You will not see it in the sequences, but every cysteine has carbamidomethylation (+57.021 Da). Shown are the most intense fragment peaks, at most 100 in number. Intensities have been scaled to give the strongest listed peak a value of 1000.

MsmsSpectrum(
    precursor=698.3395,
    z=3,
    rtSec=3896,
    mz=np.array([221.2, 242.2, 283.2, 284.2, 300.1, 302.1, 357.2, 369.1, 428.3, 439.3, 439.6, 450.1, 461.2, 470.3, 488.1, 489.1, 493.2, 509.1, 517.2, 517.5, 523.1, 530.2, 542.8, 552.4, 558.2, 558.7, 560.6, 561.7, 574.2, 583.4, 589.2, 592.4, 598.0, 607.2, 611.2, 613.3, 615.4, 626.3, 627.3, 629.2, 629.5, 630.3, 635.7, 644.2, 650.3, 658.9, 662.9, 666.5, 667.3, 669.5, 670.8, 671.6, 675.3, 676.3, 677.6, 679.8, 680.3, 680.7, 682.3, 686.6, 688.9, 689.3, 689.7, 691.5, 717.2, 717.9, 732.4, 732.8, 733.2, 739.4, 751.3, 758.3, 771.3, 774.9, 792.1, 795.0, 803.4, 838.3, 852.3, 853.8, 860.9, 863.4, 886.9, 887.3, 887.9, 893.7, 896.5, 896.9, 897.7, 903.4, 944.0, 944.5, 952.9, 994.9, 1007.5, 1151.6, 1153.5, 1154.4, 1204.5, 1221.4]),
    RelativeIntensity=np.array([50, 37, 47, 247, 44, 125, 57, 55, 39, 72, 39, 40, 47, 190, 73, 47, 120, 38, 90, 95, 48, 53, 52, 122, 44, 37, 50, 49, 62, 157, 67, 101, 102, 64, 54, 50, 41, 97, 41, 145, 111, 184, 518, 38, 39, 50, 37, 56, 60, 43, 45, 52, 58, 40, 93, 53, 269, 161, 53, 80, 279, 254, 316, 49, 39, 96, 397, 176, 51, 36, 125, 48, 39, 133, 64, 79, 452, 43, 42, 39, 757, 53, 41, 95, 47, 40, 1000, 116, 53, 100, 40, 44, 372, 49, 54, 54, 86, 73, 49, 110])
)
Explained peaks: y8 896.5 | y15^2 860.9 | y17^3 635.7 | y14^2 803.4 | b13^2 732.4 | y17^2 952.9 | b3-18 284.2 | b5-18 470.3 | y6 630.3 | y13^2 774.9 | b3 302.1 | y16^2 896.9 | y16^3 598.0 | y12^2 717.9 | y16-18^2 887.3 | y9^2 or y5 517.5 | b5 488.1 | y11^2 667.3 | y4-18 428.3
Top hit: TSIADGNTWNHEHIATLGR (confident)
Calculated mass: 2092.0086 Da
Precursor error: -5.7 ppm
Share of listed intensity explained: 46%
Backbone bonds with an ion: 9 of 18
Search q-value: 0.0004
Residues whose order the peaks leave open: T1-S2, W9-H11, E12-H13, I14-R19

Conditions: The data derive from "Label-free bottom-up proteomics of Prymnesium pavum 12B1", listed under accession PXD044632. Biological source: Prymnesium parvum. Bottom-up label-free proteomics of the haptophyte alga Prymnesium parvum strain 12B1, aimed at finding tryptic peptides that confirm expression of the putative giant PKZILLA polyketide synthase proteins. One cell pellet was digested and injected three times as technical replicates. The sample: strain: 12B1; material: lyophilized cell pellet; extract: tryptic peptides (urea/SDS lysate). Digestion: trypsin. Precursors were fragmented using CID; instrument: Orbitrap Fusion. Fragments were measured at unit resolution, so match them within 0.5 m/z.